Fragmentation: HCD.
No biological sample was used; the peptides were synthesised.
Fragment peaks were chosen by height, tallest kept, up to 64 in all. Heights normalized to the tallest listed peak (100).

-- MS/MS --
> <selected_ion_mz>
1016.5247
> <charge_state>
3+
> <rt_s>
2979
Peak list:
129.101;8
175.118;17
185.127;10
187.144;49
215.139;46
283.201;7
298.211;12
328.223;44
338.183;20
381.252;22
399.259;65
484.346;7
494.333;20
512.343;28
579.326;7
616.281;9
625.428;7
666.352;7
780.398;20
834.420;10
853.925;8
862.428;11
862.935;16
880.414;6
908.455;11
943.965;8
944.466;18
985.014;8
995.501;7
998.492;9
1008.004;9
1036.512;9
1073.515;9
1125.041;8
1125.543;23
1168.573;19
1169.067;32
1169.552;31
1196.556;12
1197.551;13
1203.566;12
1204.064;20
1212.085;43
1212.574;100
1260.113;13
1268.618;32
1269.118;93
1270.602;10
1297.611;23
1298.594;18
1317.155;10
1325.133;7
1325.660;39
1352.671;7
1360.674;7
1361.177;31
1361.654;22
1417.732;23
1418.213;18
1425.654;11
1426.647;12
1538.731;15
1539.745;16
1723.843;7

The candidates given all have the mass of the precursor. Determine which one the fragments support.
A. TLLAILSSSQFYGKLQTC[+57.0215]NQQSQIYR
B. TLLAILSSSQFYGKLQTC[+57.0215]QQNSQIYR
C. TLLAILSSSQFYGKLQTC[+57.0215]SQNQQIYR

Option B, TLLAILSSSQFYGKLQTC[+57.0215]QQNSQIYR.

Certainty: very strong, 99%
Fragment annotation: 175.118 (y1), 185.127 (int LA), 187.144 (a2), 215.139 (b2), 298.211 (int LLA), 328.223 (b3), 338.183 (y2), 381.252 (b4-H2O), 399.259 (b4), 484.346 (a5), 494.333 (b5-H2O), 512.343 (b5), 579.326 (y4), 625.428 (b6), 666.352 (y5), 780.398 (y6), 853.925 (y14-NH3++), 862.428 (y14++), 862.935 (y14++ iso1), 908.455 (y7), 943.965 (y15++), 944.466 (y15++ iso1), 1036.512 (y8), 1125.041 (y18++), 1168.573 (y19++), 1169.067 (y19++ iso1), 1196.556 (y9), 1197.551 (y9 iso1), 1203.566 (y20-NH3++), 1204.064 (y20-NH3++ iso1), 1212.085 (y20++), 1260.113 (y21-NH3++), 1268.618 (y21++), 1269.118 (y21++ iso1), 1297.611 (y10), 1325.133 (y22++), 1360.674 (y23++), 1425.654 (y11), 1426.647 (y11 iso1), 1538.731 (y12), 1539.745 (y12 iso1), 1723.843 (y14)